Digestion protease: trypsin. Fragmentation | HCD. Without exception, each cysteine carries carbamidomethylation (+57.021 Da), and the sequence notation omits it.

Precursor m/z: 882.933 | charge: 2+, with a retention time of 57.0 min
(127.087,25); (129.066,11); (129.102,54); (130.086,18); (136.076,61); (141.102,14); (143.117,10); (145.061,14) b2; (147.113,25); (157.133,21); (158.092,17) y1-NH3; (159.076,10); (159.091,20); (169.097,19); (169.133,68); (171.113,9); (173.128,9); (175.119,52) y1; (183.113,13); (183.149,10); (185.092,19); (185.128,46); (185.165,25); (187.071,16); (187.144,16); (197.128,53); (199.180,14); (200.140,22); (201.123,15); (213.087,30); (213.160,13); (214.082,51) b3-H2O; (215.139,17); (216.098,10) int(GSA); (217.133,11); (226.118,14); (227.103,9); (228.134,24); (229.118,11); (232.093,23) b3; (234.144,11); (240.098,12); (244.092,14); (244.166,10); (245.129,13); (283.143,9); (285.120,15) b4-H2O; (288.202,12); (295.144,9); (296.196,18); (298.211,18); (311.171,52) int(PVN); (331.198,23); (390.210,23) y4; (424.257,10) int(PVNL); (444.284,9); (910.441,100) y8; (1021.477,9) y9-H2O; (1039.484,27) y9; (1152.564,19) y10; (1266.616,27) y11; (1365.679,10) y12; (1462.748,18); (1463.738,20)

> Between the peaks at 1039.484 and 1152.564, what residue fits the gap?
The match is leucine or isoleucine (L/I): gap 113.080, residue mass 113.084.

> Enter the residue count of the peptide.
A total of 17 residues.

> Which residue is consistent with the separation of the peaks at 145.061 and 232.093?
The gap comes to 87.032. The residue that fits is serine (S), residue mass 87.032.

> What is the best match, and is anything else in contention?
SGSAPVNLEPFFESAGR
Confidence in the match: 99%

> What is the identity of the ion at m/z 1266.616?
Peak m/z 1266.616 -> y11: the last 11 residues (NLEPFFESAGR), charge 1+.

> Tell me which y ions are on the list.
y1, y4, y8, y9, y10, y11 and y12.

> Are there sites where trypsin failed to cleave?
Zero.

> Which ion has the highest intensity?
Peak at m/z 910.441, assigned y8: the last 8 residues (PFFESAGR), charge 1+.